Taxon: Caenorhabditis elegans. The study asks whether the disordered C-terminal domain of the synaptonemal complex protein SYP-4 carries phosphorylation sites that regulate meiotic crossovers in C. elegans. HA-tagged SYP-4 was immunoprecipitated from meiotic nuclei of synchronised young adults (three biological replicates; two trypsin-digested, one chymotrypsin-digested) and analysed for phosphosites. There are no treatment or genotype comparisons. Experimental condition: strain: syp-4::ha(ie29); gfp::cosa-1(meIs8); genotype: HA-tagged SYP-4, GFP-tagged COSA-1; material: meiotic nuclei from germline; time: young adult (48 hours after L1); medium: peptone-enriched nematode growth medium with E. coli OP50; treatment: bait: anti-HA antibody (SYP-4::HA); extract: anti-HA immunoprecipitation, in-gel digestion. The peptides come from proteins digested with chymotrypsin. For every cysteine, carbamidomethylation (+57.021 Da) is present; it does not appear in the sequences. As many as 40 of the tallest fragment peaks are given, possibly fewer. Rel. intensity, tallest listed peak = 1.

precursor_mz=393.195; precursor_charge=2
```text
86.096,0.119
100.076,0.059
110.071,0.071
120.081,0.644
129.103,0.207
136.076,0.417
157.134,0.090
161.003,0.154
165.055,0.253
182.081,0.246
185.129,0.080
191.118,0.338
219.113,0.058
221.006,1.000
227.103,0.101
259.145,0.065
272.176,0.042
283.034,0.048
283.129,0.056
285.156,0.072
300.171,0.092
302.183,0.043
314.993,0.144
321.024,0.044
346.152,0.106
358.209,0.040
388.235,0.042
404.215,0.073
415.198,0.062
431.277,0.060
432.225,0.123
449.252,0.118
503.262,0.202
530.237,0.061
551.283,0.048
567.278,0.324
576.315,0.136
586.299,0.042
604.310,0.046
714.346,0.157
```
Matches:
1. AFGQVTY	unlikely, 30%
2. AFGINTY	unlikely, 25%
More than one sequence is compatible with the scan.
Precursor neutral mass: 784.375 Da
Assignments for the first candidate:
120.081  immonium F
136.076  immonium Y
182.081  y1+
191.118  a2+
219.113  b2+
283.129  y2+
285.156  internal GQV
432.225  internal FGQV
503.262  b5+
567.278  y5+
576.315  a6+
586.299  b6-H2O+
604.310  b6+
714.346  y6+